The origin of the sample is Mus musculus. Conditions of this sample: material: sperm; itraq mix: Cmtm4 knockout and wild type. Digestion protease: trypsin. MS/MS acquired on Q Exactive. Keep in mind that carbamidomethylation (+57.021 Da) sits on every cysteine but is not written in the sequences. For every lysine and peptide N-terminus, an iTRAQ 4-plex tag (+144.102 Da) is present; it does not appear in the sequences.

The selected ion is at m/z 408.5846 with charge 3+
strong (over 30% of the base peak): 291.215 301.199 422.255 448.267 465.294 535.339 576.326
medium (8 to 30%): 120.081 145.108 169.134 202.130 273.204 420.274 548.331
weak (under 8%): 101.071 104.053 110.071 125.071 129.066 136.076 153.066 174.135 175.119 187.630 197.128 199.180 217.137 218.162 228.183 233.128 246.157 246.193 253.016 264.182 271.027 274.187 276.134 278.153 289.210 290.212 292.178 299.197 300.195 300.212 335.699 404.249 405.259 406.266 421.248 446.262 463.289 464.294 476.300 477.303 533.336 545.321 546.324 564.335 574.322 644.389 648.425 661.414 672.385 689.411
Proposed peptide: GVFQILMK (0.99)
Calculated monoisotopic mass: 1222.7351 Da
Matched intensity: 76%
Bond coverage: 7 of 7
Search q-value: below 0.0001
Protein: Normal mucosa of esophagus-specific gene 1 protein (Nmes1, Q810Q5)
Species: Mus musculus
Order taken from the database: none
Marked peaks: 101.071 = immonium Q | 104.053 = immonium M | 120.081 = immonium F | 145.108 = whole tag | 174.135 = a1 | 202.130 = b1 | 273.204 = a2 | 274.187 = y1-NH3 | 276.134 = FQ internal | 291.215 = y1 | 301.199 = b2 | 420.274 = a3 | 422.255 = y2 | 448.267 = b3 | 535.339 = y3 | 548.331 = a4 | 576.326 = b4 | 648.425 = y4 | 661.414 = a5 | 672.385 = b5-NH3 | 689.411 = b5